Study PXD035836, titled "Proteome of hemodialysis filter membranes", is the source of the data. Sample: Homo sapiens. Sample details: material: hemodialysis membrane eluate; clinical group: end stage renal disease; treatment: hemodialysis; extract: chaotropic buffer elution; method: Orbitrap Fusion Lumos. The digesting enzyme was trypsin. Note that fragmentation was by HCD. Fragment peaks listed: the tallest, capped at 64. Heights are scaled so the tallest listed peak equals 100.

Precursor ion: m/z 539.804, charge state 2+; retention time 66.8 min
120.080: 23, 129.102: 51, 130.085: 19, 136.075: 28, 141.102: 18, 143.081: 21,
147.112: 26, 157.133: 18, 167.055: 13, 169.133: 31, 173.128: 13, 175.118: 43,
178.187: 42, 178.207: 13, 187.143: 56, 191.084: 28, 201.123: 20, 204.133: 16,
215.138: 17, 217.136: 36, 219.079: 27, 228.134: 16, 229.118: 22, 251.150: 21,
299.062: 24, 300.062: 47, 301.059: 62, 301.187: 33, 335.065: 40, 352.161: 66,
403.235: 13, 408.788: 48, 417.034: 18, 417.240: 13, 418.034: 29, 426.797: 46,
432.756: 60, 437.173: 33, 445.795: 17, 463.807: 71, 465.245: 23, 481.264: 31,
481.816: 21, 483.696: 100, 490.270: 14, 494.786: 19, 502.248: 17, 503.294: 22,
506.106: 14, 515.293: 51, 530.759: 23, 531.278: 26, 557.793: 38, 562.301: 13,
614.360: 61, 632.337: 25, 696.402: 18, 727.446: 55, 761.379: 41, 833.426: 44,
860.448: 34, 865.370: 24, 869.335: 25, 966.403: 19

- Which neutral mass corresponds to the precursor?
  1077.593 Da, which is the difference m/z − 1.00728 multiplied by 2.

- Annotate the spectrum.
  147.112 y1 +K, 515.293 y4 +PDR, 614.360 y5 +V, 727.446 y6 +L, 432.756 y7++ +H, 352.161 b3 +DVH, 465.245 b4 +L, 129.102 y1-H2O, 130.085 y1-NH3

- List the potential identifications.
  DVHLVPDRK (prob. 0.99)

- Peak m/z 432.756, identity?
  The peak at m/z 432.756 is assigned to y7++, which represents the last 7 residues (HLVPDRK), charge 2+.

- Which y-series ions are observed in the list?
  y1, y4, y5, y6 and y7.